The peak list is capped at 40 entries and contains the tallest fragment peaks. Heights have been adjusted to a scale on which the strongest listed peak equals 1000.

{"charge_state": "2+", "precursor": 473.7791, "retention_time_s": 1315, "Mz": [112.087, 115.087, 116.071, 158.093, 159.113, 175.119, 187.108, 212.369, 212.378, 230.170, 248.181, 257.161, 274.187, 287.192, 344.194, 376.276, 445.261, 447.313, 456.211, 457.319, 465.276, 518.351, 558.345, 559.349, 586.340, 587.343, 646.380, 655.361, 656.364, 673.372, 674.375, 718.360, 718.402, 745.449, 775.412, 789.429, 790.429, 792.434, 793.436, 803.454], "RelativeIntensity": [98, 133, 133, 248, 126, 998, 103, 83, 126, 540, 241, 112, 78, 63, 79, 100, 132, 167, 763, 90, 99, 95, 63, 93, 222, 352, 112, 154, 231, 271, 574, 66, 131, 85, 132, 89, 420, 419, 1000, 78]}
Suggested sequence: [TMT6plex]-GGEISVR (0.99)
Mods: a TMT 6/10/11-plex tag on the N-terminus
Calculated monoisotopic mass: 945.5446 Da
Mass error: -1.0 ppm
Ions assigned:
ion	m/z
immonium R-NH3	112.087
y1-NH3	158.093
y1	175.119
tag ion	230.170
y2-NH3	257.161
y2	274.187
b1	287.192
y3-NH3	344.194
a3	445.261
a4	558.345
b4	586.340
b5-H2O	655.361
b5	673.372

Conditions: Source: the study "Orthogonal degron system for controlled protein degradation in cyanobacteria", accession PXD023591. Organism: Synechococcus elongatus PCC 7942 = FACHB-805. Protease: trypsin.